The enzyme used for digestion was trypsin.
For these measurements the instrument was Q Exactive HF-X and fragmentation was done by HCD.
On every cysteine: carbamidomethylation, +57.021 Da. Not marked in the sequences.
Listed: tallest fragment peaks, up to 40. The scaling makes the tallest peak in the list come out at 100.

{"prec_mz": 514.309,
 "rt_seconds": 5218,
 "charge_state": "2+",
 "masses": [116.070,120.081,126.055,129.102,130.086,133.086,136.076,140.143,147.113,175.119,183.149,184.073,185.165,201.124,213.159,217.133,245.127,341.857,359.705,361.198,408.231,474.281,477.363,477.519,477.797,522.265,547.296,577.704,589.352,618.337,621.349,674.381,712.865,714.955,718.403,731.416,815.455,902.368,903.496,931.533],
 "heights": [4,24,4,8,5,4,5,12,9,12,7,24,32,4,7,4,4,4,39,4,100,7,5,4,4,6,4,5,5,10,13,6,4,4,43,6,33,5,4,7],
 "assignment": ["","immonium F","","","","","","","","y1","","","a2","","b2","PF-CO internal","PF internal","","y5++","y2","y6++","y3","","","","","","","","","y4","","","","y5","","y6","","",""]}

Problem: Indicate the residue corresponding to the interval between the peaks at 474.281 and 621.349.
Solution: gap=147.068; residue=phenylalanine (F); residue mass=147.068

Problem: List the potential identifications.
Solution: LVPPFIWR - 0.99

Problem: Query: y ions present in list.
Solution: y1, y2, y3, y4, y5 and y6.

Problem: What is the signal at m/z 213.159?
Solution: Assignment for m/z 213.159: b2, i.e. the first 2 residues (LV), charge 1+.

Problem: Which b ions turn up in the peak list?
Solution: b2.